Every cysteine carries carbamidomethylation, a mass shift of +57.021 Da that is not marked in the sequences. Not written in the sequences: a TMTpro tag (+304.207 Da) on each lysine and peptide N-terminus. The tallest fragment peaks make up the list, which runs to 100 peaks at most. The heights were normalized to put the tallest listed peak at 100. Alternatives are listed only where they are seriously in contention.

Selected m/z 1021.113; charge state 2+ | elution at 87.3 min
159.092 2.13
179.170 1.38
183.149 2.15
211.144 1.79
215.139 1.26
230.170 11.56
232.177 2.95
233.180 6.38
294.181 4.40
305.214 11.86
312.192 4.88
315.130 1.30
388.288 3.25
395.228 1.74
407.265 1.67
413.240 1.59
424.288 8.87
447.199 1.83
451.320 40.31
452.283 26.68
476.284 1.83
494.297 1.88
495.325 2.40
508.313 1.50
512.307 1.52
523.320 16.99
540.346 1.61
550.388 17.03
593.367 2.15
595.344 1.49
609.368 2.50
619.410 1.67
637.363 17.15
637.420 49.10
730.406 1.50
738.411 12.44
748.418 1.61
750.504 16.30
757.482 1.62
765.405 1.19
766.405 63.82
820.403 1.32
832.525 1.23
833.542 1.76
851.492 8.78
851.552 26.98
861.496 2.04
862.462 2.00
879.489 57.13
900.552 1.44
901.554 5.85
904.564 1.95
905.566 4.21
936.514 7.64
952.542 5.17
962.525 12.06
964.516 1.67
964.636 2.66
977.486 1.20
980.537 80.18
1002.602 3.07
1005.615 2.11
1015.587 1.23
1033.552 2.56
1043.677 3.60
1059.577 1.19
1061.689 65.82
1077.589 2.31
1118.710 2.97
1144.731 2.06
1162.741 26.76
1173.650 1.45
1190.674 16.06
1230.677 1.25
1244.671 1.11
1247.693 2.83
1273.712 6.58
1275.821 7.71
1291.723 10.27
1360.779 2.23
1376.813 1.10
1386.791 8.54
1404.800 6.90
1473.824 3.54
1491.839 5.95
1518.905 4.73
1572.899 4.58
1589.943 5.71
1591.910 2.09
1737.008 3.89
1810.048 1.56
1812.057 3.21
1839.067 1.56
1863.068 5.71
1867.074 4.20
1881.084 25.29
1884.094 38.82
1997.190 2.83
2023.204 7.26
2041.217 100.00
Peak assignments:
  451.320 y1
  550.388 y2
  637.420 y3
  750.504 y4
  851.552 y5
  964.636 y6
  1061.689 y7
  1162.741 y8
  1275.821 y9
  1518.905 y11
  1589.943 y12
  452.283 b1
  523.320 b2
  637.363 b3
  766.405 b4
  879.489 b5
  980.537 b6
  1077.589 b7
  1190.674 b8
  1291.723 b9
  1404.800 b10
  1491.839 b11
  619.410 y3-H2O
  833.542 y5-H2O
  1043.677 y7-H2O
  1144.731 y8-H2O
  862.462 b5-NH3
  962.525 b6-H2O
  1059.577 b7-H2O
  1173.650 b8-NH3
  1273.712 b9-H2O
  1386.791 b10-H2O
  1473.824 b11-H2O
  1572.899 b12-H2O
  424.288 a1
  495.325 a2
  609.368 a3
  738.411 a4
  851.492 a5
  952.542 a6
  1376.813 a10
  2041.217 precursor
  183.149 int PI-CO
  211.144 int PI
  215.139 int IT
  294.181 int ITP-H2O
  312.192 int ITP
  315.130 int ANE
  413.240 int TPIT
  512.307 int PITIS
  305.214 intact tag
Top candidate: FANEITPITISVK
Estimated probability: 99%
Calculated monoisotopic mass: 2040.2116 Da | Intensity explained: 80% | Cleavages seen: 12 of 12 | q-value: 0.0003 | Species: Rattus norvegicus | Observed mass: 2040.211 Da | Order not shown by the fragments: none

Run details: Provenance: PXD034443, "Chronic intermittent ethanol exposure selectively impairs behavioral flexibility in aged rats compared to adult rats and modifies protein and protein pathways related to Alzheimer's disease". The sample originates from Rattus norvegicus. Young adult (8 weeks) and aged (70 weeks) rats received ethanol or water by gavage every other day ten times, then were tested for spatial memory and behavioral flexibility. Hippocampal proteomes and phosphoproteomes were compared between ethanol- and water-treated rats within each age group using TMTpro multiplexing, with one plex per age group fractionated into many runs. Recorded for this sample: material: hippocampus; time: aged (70 weeks old at start); tmt mix: ethanol gavage and water gavage rats; fraction: 13. The sample was digested using trypsin. Data were collected on Q Exactive HF.